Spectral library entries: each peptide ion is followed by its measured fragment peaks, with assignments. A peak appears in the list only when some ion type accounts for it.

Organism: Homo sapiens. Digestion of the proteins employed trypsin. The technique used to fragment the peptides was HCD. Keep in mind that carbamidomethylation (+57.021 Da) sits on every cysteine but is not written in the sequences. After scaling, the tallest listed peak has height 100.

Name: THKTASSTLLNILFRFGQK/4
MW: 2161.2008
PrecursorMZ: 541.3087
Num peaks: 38
120.08 16 Imm-F
129.10 19 y1-H2O
130.09 10 y1-NH3
147.11 15 y1
187.14 18 internal-TL-CO
200.14 57 internal-LN-CO
215.14 8 internal-TL
228.14 48 internal-LN
239.11 38 b2
341.22 23 internal-LLN
398.70 15 b8-H2O^2
407.71 9 b8^2
448.27 16 y7^2
450.25 16 b4-H2O
455.24 11 b9-H2O^2
464.25 13 b9^2
504.81 18 y8^2
521.29 8 b5-H2O
539.29 4 b5
561.83 71 y9^2
577.81 12 b11^2
608.32 8 b6-H2O
618.37 100 y10^2
626.33 8 b6
635.36 10 y5
674.91 46 y11^2
725.43 18 y12^2
765.41 12 y6-NH3
768.95 8 y13^2
769.45 12 y13^2+i
782.43 61 y6
796.40 15 b8-H2O
814.41 13 b8
878.49 12 y7-NH3
895.52 62 y7
927.50 9 b9
1008.61 15 y8
1122.65 14 y9
Confidence: 99%